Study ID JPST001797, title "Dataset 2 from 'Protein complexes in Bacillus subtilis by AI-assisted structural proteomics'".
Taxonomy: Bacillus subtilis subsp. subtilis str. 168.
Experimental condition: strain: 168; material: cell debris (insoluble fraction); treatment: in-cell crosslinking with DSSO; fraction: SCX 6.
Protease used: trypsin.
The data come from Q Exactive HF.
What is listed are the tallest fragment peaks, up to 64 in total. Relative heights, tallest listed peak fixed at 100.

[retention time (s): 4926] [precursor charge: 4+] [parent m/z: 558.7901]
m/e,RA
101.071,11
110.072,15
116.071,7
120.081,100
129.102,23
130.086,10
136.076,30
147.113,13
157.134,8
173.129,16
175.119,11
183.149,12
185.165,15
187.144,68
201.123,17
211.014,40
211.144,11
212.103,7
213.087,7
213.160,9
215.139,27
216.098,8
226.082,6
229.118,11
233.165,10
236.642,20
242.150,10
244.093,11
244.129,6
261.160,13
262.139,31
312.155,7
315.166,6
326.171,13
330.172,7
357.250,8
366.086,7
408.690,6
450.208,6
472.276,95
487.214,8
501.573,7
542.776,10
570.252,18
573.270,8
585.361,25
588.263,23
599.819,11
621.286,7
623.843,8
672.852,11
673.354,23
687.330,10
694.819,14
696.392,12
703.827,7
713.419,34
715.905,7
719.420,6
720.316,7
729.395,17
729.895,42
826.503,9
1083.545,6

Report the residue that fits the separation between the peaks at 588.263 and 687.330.
The distance between the peaks is 99.067, which fits the residue mass of valine (V), 99.068.

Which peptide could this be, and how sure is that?
GGKDETVETVENFLQIPIDK
How sure: 99%

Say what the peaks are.
y1 at 147.11 | y2 at 262.14 | y4 at 472.28 | y4^2 at 236.64 | y5 at 585.36 | y6 at 713.42 | y7 at 826.50 | b5 at 487.21 | b6 at 588.26 | b7 at 687.33 | b8^2 at 408.69 | b11^2 at 573.27 | b13^2 at 703.83 | y1-18 at 129.10 | y1-17 at 130.09 | y2-18 at 244.13 | y6-17 at 696.39 | b6-18 at 570.25 | b9-18^2 at 450.21 | b12-18^2 at 621.29 | b13-18^2 at 694.82 | int(TV-28) at 173.13 | int(IP-28) at 183.15 | int(TV) at 201.12 | int(IP) at 211.14 | int(EN-28) at 216.10 | int(EN-18) at 226.08 | int(VE) at 229.12 | int(FL-28) at 233.17 | int(LQ) at 242.15 | int(EN) at 244.09 | int(FL) at 261.16 | int(PID) at 326.17 | immonium Q at 101.07 | immonium F at 120.08

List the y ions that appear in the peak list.
y1, y2, y4, y5, y6 and y7.